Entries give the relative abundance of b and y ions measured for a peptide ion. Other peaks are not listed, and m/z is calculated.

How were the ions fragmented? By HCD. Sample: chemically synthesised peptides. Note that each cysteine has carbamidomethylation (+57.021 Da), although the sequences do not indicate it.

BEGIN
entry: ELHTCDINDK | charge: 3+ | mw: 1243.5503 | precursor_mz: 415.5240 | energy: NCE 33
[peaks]
1. 376.183|100 (y3)
2. 262.140|53 (y2)
3. 147.113|43 (y1)
4. 489.267|27 (y4)
5. 604.294|15 (y5)
6. 380.193|6 (b3)
7. 756.298|5 (b6)
8. 865.372|4 (y7)
9. 245.137|2 (y4^2+)
10. 764.324|2 (y6)
11. 243.134|1 (b2)
12. 302.650|1 (y5^2+)
END

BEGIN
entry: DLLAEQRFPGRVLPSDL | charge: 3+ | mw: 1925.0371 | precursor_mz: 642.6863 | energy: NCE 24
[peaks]
1. 132.102|100 (y1)
2. 229.118|100 (b2)
3. 897.979|95 (b16^2+)
4. 849.470|92 (y15^2+)
5. 792.928|73 (y14^2+)
6. 840.465|52 (b15^2+)
7. 413.239|44 (b4)
8. 748.423|40 (b13^2+)
9. 342.202|38 (b3)
10. 757.410|30 (y13^2+)
11. 431.214|20 (y4)
12. 691.881|14 (b12^2+)
13. 628.859|13 (y11^2+)
14. 247.129|13 (y2)
15. 487.259|13 (b8^2+)
16. 692.888|11 (y12^2+)
17. 953.541|10 (y9)
18. 542.282|8 (b5)
END

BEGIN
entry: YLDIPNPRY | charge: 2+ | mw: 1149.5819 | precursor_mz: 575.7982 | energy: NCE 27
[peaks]
1. 646.331|100 (y5)
2. 874.442|60 (y7)
3. 392.182|54 (b3)
4. 277.155|18 (b2)
5. 759.415|14 (y6)
6. 987.526|6 (y8)
7. 182.081|5 (y1)
8. 435.235|3 (y3)
9. 505.266|3 (b4)
10. 549.278|2 (y4)
11. 323.669|2 (y5^2+)
12. 969.515|1 (b8)
13. 380.211|1 (y6^2+)
END